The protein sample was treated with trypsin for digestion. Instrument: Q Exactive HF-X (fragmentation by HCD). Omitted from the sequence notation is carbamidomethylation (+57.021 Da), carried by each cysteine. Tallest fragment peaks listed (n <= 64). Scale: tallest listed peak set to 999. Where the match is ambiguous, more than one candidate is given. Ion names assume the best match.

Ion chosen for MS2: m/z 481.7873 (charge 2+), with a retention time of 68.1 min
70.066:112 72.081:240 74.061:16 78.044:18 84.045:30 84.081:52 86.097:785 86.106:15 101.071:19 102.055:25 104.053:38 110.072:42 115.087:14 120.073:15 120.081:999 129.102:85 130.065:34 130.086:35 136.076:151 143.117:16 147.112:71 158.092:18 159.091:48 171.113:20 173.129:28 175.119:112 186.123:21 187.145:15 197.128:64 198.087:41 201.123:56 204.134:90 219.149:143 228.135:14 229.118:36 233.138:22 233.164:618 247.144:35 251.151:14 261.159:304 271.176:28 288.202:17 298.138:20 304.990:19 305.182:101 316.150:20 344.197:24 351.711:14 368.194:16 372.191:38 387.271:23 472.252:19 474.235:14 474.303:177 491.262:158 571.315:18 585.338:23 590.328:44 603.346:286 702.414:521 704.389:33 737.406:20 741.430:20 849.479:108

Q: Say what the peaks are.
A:
72.081  immonium V
84.045  immonium E-H2O
86.097  immonium L/I
102.055  immonium E
120.081  immonium F
158.092  y1-NH3
175.119  y1
201.123  VE-CO internal
219.149  FV-CO internal
229.118  VE internal
233.164  a2
247.144  FV internal
261.159  b2
271.176  y2-NH3
288.202  y2
298.138  VES-H2O internal
316.150  VES internal
351.711  y6++
387.271  y3
474.303  y4
585.338  y5-H2O
603.346  y5
702.414  y6
849.479  y7

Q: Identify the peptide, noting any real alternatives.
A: LFVESVLR
ID confidence: 99%

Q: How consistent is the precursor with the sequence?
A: The m/z should be 481.7871 in theory, so the error is +0.4 ppm.

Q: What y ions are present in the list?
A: y1, y2, y3, y4, y5, y6 and y7.